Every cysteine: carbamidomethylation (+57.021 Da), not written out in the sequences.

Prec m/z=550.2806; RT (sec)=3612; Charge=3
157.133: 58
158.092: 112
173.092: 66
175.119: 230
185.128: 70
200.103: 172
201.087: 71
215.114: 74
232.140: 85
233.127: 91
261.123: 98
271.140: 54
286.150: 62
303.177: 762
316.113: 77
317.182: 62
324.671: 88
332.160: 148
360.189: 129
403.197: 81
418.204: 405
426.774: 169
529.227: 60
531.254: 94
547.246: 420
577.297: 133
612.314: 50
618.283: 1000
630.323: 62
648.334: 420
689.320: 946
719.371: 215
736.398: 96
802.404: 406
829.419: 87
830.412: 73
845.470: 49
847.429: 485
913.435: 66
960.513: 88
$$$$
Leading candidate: KSTPYAAQLAAEDAGR
Confidence in the match: 0.99
Molecular formula: C70H113N21O25; Calculated mass: 1647.8216 Da; Precursor error: -1.0 ppm; Explained intensity: 94%; Taxon: Ruegeria pomeroyi; Neutral mass: 1647.820 Da
Explained peaks:
- 157.133: internal-LA-CO
- 158.092: y1-NH3
- 173.092: internal-AE-CO
- 175.119: y1
- 185.128: internal-LA
- 200.103: internal-AQ
- 201.087: internal-AE
- 215.114: y2-NH3
- 232.140: y2
- 233.127: internal-PY-CO
- 261.123: internal-PY
- 271.140: internal-AAQ
- 286.150: y3-NH3
- 303.177: y3
- 316.113: internal-AED
- 317.182: b3
- 324.671: b6^2
- 332.160: internal-PYA
- 360.189: b7^2
- 403.197: internal-PYAA
- 418.204: y4
- 531.254: internal-PYAAQ
- 547.246: y5
- 577.297: b5
- 618.283: y6
- 630.323: b6-H2O
- 648.334: b6
- 689.320: y7
- 719.371: b7
- 802.404: y8
- 829.419: b8-H2O
- 847.429: b8
- 913.435: y9-NH3
- 960.513: b9

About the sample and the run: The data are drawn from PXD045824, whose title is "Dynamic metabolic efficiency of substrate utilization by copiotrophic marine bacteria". Species listed for the study: Alteromonas macleodii and Ruegeria pomeroyi DSS-3. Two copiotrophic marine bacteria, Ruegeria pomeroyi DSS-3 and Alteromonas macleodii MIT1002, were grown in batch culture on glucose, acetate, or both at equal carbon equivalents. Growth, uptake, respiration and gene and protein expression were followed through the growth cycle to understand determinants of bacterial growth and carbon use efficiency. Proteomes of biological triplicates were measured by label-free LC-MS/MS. The sample: strain: DSS-3; material: cells; medium: acetate. The protease used was trypsin. Instrument used: Orbitrap Fusion.